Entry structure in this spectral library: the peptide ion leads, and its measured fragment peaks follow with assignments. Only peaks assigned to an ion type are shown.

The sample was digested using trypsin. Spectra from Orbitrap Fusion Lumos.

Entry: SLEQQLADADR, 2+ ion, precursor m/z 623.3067
101.071	61	Imm-Q
102.055	52	Imm-E
158.093	16	y1-NH3
173.128	999	a2
175.119	259	y1
201.123	414	b2
214.155	11	internal QL-CO
215.138	19	internal LE-CO
230.114	12	internal EQ-CO
240.097	296	internal EQ-H2O
242.151	17	internal QL
243.133	36	internal LE
257.124	77	internal QQ
258.107	130	internal EQ
273.119	37	y2-NH3
290.145	62	y2
312.154	28	b3-H2O
344.154	25	y3-NH3
353.181	61	internal LEQ-H2O
361.182	419	y3
371.193	20	internal LEQ
385.694	42	y7-H2O²⁺
440.214	22	b4-H2O
459.185	15	y4-NH3
476.209	387	y4
499.249	22	internal LEQQ
529.236	14	y5-H2O
530.222	17	y5-NH3
547.246	864	y5
568.269	17	b5-H2O
569.257	38	b5-NH3
586.282	47	b5
642.318	13	y6-H2O
643.307	11	y6-NH3
660.330	801	y6
681.349	24	b6-H2O
699.364	15	b6
770.380	84	y7-H2O
771.363	240	y7-NH3
788.389	607	y7
898.435	242	y8-H2O
899.421	233	y8-NH3
916.447	468	y8
1027.475	158	y9-H2O
1045.489	524	y9
Est. probability: 0.99

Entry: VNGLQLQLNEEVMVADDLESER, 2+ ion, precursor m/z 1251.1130
101.071	95	Imm-Q
143.118	34	internal GL-CO
171.113	51	internal GL
172.071	81	internal NG
175.119	265	y1
214.118	143	b2
214.154	59	internal LQ-CO
242.149	238	internal LQ
253.130	68	b3-H2O
271.140	447	b3
285.154	219	internal NGL
299.170	141	internal GLQ
304.162	37	y2
356.229	114	a4
367.197	49	b4-NH3
370.206	115	internal QLQ
384.222	112	b4
391.193	322	y3
412.254	49	internal GLQL
413.212	178	internal NGLQ
472.200	62	internal NEEV
494.274	53	b5-H2O
495.254	212	b5-NH3
512.283	82	b5
520.235	109	y4
597.375	35	a6
607.351	34	b6-H2O
608.345	65	b6-NH3
625.367	88	b6
633.318	823	y5
731.328	42	y6-NH3
736.391	76	b7-NH3
748.345	756	y6
753.428	53	b7
863.372	300	y7
934.408	999	y8
1033.479	511	y9
1164.524	735	y10
1263.590	276	y11
1374.605	84	y12-H2O
1392.623	376	y12
1503.647	31	y13-H2O
1521.671	160	y13
1635.711	564	y14
1748.812	347	y15
1859.832	120	y16-NH3
1876.853	193	y16
1989.954	58	y17
Est. probability: 0.99

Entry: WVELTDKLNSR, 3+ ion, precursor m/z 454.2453
102.055	83	Imm-E
112.087	46	Imm-R-NH3
159.091	999	Imm-W
175.118	236	y1
258.160	349	a2
300.678	94	y5-NH3²⁺
309.189	138	y5²⁺
359.171	102	y3-NH3
376.194	329	y3
408.221	100	y7-H2O²⁺
417.231	538	y7²⁺
473.767	123	y8²⁺
484.275	148	b8-H2O²⁺
489.280	478	y4
529.289	353	y9-H2O²⁺
538.293	200	y9²⁺
587.826	136	y10²⁺
617.374	355	y5
732.406	330	y6
833.443	544	y7
Est. probability: 0.99